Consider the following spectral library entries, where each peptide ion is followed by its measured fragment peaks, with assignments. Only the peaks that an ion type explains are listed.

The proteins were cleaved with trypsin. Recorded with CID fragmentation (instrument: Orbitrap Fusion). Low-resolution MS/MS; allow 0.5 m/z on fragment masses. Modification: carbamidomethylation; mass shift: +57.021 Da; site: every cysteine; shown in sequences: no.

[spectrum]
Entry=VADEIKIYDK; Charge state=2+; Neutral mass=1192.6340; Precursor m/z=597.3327
262.1 ... 17% <y2>, 415.2 ... 28% <b4>, 425.3 ... 23% <y3>
512.4 ... 64% <y8^2+>, 538.4 ... 44% <y4>, 539.5 ... 19% <y4 isotope>
547.9 ... 69% <y9^2+>, 588.0 ... 100% <p-H2O^2+>, 666.5 ... 34% <y5>
762.5 ... 23% <y6-NH3>, 769.4 ... 15% <b7>, 779.4 ... 35% <y6>
780.4 ... 13% <y6 isotope>, 908.6 ... 13% <y7>, 1023.6 ... 20% <y8>
1024.5 ... 14% <y8 isotope>, 1047.6 ... 21% <b9>
Probability correct: 0.99

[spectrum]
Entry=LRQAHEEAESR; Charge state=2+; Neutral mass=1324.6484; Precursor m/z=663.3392
262.0 ... 96% <y2>, 391.2 ... 13% <y3>, 462.3 ... 18% <y4>
469.3 ... 43% <b4>, 591.3 ... 42% <y5>, 654.2 ... 32% <p-H2O^2+>
655.2 ... 80% <p-NH3^2+>, 702.2 ... 17% <y6-H2O>, 720.4 ... 15% <y6>
735.3 ... 84% <b6>, 857.5 ... 38% <y7>, 864.3 ... 36% <b7>
935.6 ... 18% <b8>, 1056.5 ... 30% <y9>, 1064.5 ... 100% <b9>
1065.7 ... 67% <b9 isotope>
Probability correct: 0.99

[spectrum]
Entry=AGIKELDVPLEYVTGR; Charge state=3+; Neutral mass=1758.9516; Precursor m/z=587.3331
232.2 ... 6% <y2>, 333.2 ... 15% <y3>, 432.3 ... 19% <y4>
433.3 ... 6% <y4 isotope>, 462.5 ... 15% <b9^2+>, 468.1 ... 100% <y8^2+>
517.4 ... 4% <y9^2+>, 518.9 ... 14% <b10^2+>, 595.4 ... 22% <y5>
596.4 ... 9% <y5 isotope>, 612.4 ... 3% <b6>, 664.9 ... 11% <b12^2+>
710.4 ... 2% <b7-NH3>, 714.6 ... 16% <b13^2+>, 724.4 ... 18% <y6>
725.4 ... 10% <y6 isotope>, 727.4 ... 6% <b7>, 728.4 ... 4% <b7 isotope>
765.3 ... 15% <b14^2+>, 826.5 ... 46% <b8>, 827.5 ... 27% <b8 isotope>
837.5 ... 5% <y7>, 838.4 ... 3% <y7 isotope>, 934.5 ... 6% <y8>
935.5 ... 4% <y8 isotope>, 1036.7 ... 3% <b10>
Probability correct: 0.99

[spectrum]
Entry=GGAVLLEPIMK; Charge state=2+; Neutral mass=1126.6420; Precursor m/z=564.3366
186.1 ... 5% <b3>, 257.2 ... 14% <a4>, 285.1 ... 25% <b4>
370.3 ... 26% <a5>, 398.3 ... 56% <b5>, 399.3 ... 8% <b5 isotope>
472.0 ... 18% <y8^2+>, 483.3 ... 7% <a6>, 488.3 ... 57% <y4>
489.4 ... 8% <y4 isotope>, 511.4 ... 69% <b6>, 512.4 ... 17% <b6 isotope>
555.1 ... 43% <p-H2O^2+>, 617.4 ... 76% <y5>, 618.3 ... 19% <y5 isotope>
640.3 ... 39% <b7>, 641.4 ... 8% <b7 isotope>, 730.4 ... 100% <y6>
731.4 ... 38% <y6 isotope>, 843.5 ... 78% <y7>, 844.5 ... 27% <y7 isotope>
850.6 ... 6% <b9>, 981.6 ... 15% <b10>
Probability correct: 0.99